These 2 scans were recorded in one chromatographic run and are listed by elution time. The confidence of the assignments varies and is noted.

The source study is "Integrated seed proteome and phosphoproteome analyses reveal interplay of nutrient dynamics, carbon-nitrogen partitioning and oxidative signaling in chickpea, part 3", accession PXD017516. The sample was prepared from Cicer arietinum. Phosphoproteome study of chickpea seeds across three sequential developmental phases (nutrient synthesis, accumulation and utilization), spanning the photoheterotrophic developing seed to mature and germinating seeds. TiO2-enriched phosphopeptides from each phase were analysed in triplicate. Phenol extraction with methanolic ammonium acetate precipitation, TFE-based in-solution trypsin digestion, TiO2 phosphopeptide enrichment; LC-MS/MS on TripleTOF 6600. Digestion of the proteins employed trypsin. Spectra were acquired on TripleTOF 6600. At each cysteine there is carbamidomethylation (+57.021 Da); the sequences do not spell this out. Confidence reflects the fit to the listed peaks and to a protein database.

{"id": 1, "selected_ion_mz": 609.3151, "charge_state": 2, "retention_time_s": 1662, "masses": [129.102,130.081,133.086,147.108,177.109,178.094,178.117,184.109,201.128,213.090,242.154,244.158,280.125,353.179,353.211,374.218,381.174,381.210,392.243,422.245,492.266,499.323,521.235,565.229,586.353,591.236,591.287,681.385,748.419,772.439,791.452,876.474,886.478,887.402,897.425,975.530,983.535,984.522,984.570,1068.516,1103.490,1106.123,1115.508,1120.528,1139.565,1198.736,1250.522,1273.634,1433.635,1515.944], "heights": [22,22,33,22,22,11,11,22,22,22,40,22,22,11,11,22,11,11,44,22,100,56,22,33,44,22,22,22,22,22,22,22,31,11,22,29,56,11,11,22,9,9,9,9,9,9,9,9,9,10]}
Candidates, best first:
1) AYPNWSPAAIK	90%
Elemental formula: C58H84N14O15; Share of listed intensity explained: 30%; Bond coverage: 6 of 10; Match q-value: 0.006
Fragment annotation:
129.10,y1-H2O
492.27,y9++
499.32,y5
586.35,y6
772.44,y7
886.48,y8
887.40,b8
983.54,y9

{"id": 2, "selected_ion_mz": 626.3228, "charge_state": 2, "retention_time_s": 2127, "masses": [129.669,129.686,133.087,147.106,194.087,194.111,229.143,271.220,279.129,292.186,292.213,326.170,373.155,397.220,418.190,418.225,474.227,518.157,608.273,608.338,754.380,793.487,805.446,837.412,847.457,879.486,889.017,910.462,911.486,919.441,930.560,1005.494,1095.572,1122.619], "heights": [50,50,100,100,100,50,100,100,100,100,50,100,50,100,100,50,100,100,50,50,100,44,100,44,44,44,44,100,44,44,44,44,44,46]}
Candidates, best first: not identified